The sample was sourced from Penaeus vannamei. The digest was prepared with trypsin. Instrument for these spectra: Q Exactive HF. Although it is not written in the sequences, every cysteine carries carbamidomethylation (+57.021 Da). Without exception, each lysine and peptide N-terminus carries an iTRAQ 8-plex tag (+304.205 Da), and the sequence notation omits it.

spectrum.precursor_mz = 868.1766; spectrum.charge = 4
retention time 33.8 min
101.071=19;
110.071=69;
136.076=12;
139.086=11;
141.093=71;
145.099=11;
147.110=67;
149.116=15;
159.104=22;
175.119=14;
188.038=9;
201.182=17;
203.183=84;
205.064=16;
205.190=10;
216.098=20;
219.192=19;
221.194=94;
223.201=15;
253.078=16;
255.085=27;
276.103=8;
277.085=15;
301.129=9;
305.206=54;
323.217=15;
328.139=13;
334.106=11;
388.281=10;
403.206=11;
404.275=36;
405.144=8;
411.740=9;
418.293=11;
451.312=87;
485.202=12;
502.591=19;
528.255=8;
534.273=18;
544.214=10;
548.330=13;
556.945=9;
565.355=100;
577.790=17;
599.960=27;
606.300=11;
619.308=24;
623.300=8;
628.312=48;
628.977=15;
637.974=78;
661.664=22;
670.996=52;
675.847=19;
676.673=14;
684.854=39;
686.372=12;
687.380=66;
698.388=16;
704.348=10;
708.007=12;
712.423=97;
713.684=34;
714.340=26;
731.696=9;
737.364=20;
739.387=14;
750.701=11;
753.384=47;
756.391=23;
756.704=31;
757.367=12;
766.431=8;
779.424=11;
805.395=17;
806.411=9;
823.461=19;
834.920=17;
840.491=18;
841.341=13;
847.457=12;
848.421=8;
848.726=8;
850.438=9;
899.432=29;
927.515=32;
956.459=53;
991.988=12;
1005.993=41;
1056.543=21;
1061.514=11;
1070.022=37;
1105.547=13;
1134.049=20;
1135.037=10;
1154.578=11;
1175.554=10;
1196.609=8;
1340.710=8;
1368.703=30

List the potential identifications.
NDRDSYVTIHYENVQAGM[Oxidation]ESQFNK (secure, 99%)

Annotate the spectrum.
101.07 [imm(Q)] | 110.07 [imm(H)] | 136.08 [imm(Y)] | 205.06 [int GM[Oxidation]] | 216.10 [int SQ] | 276.10 [int AGM[Oxidation]] | 277.09 [int M[Oxidation]E] | 301.13 [int HY] | 334.11 [int GM[Oxidation]E] | 403.21 [b4^2] | 405.14 [int AGM[Oxidation]E] | 451.31 [y1] | 502.59 [b10^3] | 528.26 [b6^2] | 534.27 [b2] | 544.21 [int HYEN] | 548.33 [y2-NH3] | 556.95 [b11^3] | 565.36 [y2] | 577.79 [b7^2] | 599.96 [b12^3] | 619.31 [b8-H2O^2] | 628.31 [b8^2] | 637.97 [b13^3] | 671.00 [b14^3] | 675.85 [b9-H2O^2] | 684.85 [b9^2] | 712.42 [y3] | 713.68 [b15^3] | 737.36 [b16^3] | 753.38 [b10^2] | 823.46 [y4-NH3] | 834.92 [b11^2] | 840.49 [y4] | 899.43 [b12^2] | 927.52 [y5] | 956.46 [b13^2] | 1005.99 [b14^2] | 1061.51 [b15-NH3^2] | 1070.02 [b15^2] | 1105.55 [b16^2] | 1134.05 [b17^2] | 1154.58 [b7] | 1196.61 [y8-CH4SO] | 1340.71 [a9] | 1368.70 [b9]